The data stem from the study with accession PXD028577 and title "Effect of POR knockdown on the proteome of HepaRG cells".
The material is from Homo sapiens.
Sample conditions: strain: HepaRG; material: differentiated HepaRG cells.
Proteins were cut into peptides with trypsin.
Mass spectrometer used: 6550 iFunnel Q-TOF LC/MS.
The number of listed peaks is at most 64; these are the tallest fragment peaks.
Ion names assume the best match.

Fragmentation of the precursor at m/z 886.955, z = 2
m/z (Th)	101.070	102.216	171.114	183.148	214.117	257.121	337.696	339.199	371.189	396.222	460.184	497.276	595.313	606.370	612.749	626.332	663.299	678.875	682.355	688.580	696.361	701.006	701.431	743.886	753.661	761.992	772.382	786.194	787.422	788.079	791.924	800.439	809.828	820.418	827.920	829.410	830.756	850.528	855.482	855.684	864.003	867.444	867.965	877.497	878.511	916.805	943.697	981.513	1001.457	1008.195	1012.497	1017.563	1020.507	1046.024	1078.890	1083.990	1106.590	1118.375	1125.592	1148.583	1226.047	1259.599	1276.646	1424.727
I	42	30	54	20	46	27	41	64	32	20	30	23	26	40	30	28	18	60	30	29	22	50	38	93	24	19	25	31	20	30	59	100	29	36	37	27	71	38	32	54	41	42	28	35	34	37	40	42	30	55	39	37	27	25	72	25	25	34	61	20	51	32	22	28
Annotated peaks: 101.070 immonium Q, 396.222 PLQG internal, 497.276 b4, 682.355 b6, 743.886 y13^2+, 791.924 y14-NH3^2+, 800.439 y14^2+, 1012.497 b9, 1020.507 y8, 1125.592 b10, 1148.583 y10, 1259.599 y11-NH3, 1276.646 y11
Candidate: [+42.0106]-MLPLQGAQMLQMLEK
Probability correct: 99%
Chemical formula: C77H133N19O22S3 | Theoretical neutral mass: 1771.9035 Da | Explained intensity: 24% | Protein's organism: Homo sapiens | Order not shown by the fragments: P3-L4, Q8-M9, Q11-K15